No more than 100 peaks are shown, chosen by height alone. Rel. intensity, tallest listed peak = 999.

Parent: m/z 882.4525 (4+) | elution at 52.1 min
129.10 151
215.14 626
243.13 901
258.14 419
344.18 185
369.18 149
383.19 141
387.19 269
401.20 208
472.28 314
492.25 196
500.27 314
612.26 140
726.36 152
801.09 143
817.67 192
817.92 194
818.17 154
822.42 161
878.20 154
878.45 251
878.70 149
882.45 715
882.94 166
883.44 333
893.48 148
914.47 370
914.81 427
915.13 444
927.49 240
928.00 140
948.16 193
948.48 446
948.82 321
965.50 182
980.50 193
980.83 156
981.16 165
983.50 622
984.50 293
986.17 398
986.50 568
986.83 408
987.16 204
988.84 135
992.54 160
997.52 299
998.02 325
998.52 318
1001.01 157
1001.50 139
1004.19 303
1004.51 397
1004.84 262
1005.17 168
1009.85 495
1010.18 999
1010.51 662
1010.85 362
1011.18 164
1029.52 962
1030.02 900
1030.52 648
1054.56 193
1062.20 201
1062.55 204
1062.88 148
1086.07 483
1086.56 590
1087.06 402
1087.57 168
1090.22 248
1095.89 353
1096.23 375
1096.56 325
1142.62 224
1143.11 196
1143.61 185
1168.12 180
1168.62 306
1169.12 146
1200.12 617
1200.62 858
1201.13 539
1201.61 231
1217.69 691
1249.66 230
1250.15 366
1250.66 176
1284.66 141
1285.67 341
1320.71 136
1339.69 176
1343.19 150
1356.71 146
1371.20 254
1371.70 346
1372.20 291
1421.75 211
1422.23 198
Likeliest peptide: IETGVANTGDAVDIIGM[Oxidation]GAEKLASTITGVEM[Oxidation]FRK
Estimated confidence: near certain
Chemical formula: C150H252N40O53S2 | Calculated mass: 3525.7695 Da | Matched intensity: 64% | Bonds covered: 17 of 33 | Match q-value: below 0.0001 | Species: Cellulophaga lytica | Neutral mass: 3525.781 Da
Matched peaks: 129.10 is y1-H2O, 215.14 is a2, 243.13 is b2, 258.14 is internal EK, 344.18 is b3, 383.19 is b4-H2O, 387.19 is internal ETGV, 401.20 is b4, 472.28 is a5, 492.25 is y8²⁺, 500.27 is b5, 726.36 is y5, 878.20 is parent-NH3⁴⁺, 878.45 is parent-NH3⁴⁺ M+1, 878.70 is parent-NH3⁴⁺ M+2, 882.45 is parent⁴⁺, 914.47 is y26³⁺, 914.81 is y26³⁺ M+1, 927.49 is y17²⁺, 948.16 is y27³⁺, 983.50 is y8, 984.50 is y8 M+1, 986.17 is y28³⁺, 997.52 is y19-CH4SO²⁺, 998.02 is y19-CH4SO²⁺ M+1, 998.52 is y19-CH4SO²⁺ M+2, 1001.01 is y18²⁺, 1001.50 is y18²⁺ M+1, 1009.85 is y29³⁺, 1010.18 is y29³⁺ M+1, 1010.51 is y29³⁺ M+2, 1010.85 is y29³⁺ M+3, 1029.52 is y19²⁺, 1030.02 is y19²⁺ M+1, 1030.52 is y19²⁺ M+2, 1086.07 is y20²⁺, 1086.56 is y20²⁺ M+1, 1087.06 is y20²⁺ M+2, 1087.57 is y20²⁺ M+3, 1142.62 is y21²⁺, 1168.12 is y22-CH4SO²⁺, 1168.62 is y22-CH4SO²⁺ M+1, 1169.12 is y22-CH4SO²⁺ M+2, 1200.12 is y22²⁺, 1200.62 is y22²⁺ M+1, 1201.13 is y22²⁺ M+2, 1249.66 is y23²⁺, 1250.15 is y23²⁺ M+1, 1250.66 is y23²⁺ M+2, 1284.66 is y11, 1371.20 is y26²⁺, 1371.70 is y26²⁺ M+1, 1372.20 is y26²⁺ M+2

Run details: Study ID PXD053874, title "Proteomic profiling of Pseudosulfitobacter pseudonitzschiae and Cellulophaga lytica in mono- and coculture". The study covers Cellulophaga lytica and Pseudosulfitobacter pseudonitzschiae. The study examines how coculture on agar affects the proteomes of the marine bacteria Pseudosulfitobacter pseudonitzschiae SW and Cellulophaga lytica PlyA2, which interact through microbial hitchhiking. Monocultures of each strain and cocultures were grown on rich marine agar, with four biological replicate plates per condition, and analysed by label-free shotgun proteomics. Experimental condition: material: cells from agar colonies; medium: RMAR agar (1.2% agar). The peptides result from digestion with trypsin. The measurements used Orbitrap Exploris 480 as the mass spectrometer and HCD for fragmentation.